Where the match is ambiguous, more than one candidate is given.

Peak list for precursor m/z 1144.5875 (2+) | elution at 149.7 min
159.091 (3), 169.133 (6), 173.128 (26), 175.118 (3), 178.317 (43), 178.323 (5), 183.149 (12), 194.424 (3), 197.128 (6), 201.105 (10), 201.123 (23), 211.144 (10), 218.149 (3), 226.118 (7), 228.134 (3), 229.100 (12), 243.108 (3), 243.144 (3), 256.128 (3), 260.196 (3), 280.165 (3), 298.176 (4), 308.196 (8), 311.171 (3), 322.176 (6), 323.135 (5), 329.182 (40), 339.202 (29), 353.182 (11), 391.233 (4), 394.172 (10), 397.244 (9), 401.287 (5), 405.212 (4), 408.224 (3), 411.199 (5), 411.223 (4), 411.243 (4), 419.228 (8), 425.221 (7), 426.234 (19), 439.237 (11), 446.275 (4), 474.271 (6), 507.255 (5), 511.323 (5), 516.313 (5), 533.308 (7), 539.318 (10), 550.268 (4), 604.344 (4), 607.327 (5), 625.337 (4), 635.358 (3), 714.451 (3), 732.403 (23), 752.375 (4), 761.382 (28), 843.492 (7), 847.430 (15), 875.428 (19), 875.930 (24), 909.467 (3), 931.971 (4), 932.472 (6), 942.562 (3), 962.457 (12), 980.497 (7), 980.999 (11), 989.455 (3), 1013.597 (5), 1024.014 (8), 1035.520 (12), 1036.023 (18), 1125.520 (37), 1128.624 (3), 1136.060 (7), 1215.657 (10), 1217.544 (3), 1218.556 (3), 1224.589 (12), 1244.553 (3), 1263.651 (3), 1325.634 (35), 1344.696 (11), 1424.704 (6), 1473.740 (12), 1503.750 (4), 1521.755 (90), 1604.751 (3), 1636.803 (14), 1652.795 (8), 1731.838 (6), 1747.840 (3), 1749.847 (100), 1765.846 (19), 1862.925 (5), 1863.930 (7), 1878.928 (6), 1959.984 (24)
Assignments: 260.196 [y2+ +LK], 446.275 [y3+ +W], 533.308 [y4+ +S], 604.344 [y5+ +A], 732.403 [y7+ +GA], 847.430 [y8+ +D], 962.457 [y9+ +D], 1125.520 [y10+ +Y], 1224.589 [y11+ +V], 1325.634 [y12+ +T], 1424.704 [y13+ +V], 1521.755 [y14+ +P], 761.382 [y14++], 1652.795 [y15+ +M], 1749.847 [y16+ +P], 875.428 [y16++], 1862.925 [y17+ +L], 931.971 [y17++], 1959.984 [y18+ +P], 980.497 [y18++], 201.123 [b2+ +TV], 329.182 [b3+ +Q], 426.234 [b4+ +P], 539.318 [b5+ +L], 1503.750 [y14-H2O+], 752.375 [y14-H2O++], 1731.838 [y16-H2O+], 1035.520 [y19-H2O++], 311.171 [b3-H2O+], 408.224 [b4-H2O+], 173.128 [a2+], 511.323 [a5+], 169.133 [internal PV-CO], 183.149 [internal PL-CO], 197.128 [internal PV], 201.105 [internal PM-CO], 211.144 [internal PL], 226.118 [internal QP], 228.134 [internal VQ], 229.100 [internal PM], 280.165 [internal PVT-H2O], 298.176 [internal PVT], 308.196 [internal PLP], 339.202 [internal QPL], 397.244 [internal PVTV], 425.221 [internal PMPV], 439.237 [internal PLPM], 625.337 [internal PMPVTV], 635.358 [internal PLPMPV], 159.091 [Imm-W], 875.930 [y16++ M+1], 932.472 [y17++ M+1], 980.999 [y18++ M+1], 1036.023 [y19-H2O++ M+1], 1863.930 [y17+ M+1]
Ranked matches:
* TVQPLPMPVTVYDDGAASWLK	99%
Formula: C105H162N24O31S; Monoisotopic mass: 2287.1559 Da; Mass error: +2.0 ppm; Matched intensity: 73%; Bonds covered: 17 of 20; Precursor neutral mass: 2287.160 Da

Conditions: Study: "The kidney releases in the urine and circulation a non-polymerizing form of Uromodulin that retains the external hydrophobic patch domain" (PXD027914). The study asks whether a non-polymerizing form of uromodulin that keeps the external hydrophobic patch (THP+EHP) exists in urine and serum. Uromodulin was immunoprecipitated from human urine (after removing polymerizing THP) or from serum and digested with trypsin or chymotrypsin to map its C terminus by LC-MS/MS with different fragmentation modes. Recorded for this sample: organism: Homo sapiens; method: Orbitrap Fusion Lumos, trypsin digest, EThcD. The proteins had been digested by trypsin. Fragmentation method: HCD.